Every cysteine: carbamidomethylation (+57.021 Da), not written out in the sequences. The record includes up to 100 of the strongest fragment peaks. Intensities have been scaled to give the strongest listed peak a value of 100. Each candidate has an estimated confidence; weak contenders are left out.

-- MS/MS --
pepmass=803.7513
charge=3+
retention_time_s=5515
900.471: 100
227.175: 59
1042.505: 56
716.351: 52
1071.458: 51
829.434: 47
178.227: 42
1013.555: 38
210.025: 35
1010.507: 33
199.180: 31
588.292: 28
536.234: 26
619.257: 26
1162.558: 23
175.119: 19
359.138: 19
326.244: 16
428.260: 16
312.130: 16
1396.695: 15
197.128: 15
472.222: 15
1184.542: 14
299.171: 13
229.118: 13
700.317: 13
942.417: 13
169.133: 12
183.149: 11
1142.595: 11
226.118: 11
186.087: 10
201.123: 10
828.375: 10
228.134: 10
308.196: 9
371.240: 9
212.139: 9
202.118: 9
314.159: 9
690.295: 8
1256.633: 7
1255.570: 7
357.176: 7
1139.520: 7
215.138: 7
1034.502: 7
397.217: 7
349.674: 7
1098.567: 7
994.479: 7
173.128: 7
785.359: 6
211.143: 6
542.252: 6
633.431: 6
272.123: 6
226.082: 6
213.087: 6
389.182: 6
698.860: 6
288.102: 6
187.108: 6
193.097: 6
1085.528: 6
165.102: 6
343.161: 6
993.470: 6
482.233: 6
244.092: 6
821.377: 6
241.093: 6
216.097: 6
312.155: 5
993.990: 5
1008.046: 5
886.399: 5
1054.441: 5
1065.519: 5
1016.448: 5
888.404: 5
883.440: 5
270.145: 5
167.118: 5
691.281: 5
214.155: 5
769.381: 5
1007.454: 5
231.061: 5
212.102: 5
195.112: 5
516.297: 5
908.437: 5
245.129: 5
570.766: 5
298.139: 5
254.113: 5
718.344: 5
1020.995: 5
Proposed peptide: LLVPPIGMGM(+15.99)QNEIAIQCGPVR 65%; or LLVPPIGM(+15.99)GMQNEIAIQCGPVR 35%
Same sequence; the site is what is uncertain.
Precursor neutral mass: 2408.232 Da
Peak assignments, assuming the first: 900.471 y8; 227.175 b2; 1042.505 y19^2; 716.351 y6; 829.434 y7; 1013.555 y9; 1010.507 y19-64^2; 199.180 a2; 588.292 y5; 175.119 y1; 326.244 b3; 428.260 y4; 1396.695 b13; 1142.595 y10; 308.196 PPI internal; 371.240 y3; 1256.633 y11; 357.176 NEI internal; 633.431 b6; 993.990 y18^2; 883.440 y8-17

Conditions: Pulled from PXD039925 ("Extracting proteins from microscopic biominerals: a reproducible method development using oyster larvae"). Sampled organism(s): Magallana hongkongensis. Proteins were cut into peptides with trypsin. The mass spectrometer used was Orbitrap Fusion Lumos, with HCD as the fragmentation method.